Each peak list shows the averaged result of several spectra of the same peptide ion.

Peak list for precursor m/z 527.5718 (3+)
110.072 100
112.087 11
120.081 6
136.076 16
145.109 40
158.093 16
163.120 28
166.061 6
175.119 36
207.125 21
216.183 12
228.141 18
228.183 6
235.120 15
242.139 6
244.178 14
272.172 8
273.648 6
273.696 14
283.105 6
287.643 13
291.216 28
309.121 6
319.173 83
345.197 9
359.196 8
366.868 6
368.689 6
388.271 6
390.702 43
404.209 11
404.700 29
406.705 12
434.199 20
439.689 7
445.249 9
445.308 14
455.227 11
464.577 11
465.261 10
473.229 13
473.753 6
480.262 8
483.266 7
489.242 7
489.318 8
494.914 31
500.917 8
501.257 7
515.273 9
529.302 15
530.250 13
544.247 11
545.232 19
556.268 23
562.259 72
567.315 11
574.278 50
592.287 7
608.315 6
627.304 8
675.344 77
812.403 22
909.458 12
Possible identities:
* (itraq4)-VC(cam)S(ph)TPHIQDGSR (prob. 80%)
* (itraq4)-VC(cam)ST(ph)PHIQDGSR (prob. 20%)
From protein: Rho GTPase-activating protein 6 (Arhgap6, O54834) | Location: 822-833
Ion assignments (best match): immonium H 110.072, y3 319.173, y6 675.344, y5 562.259, whole tag 145.109, y1 175.119, p-H3PO4 3+ 494.914, b6-H3PO4 2+ 404.700, y7 812.403, internal-PH-CO 207.125, y4 434.199, y5-NH3 545.232, y1-NH3 158.093, internal-PH 235.120, b1 244.178, b3-H3PO4 473.229, a1 216.183, y7 2+ 406.705, y8 909.458, y5-H2O 544.247, y8 2+ 455.227, immonium R-NH3 112.087, b2 404.209

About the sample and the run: The biological source of the sample is Mus musculus. How were the ions fragmented? By HCD.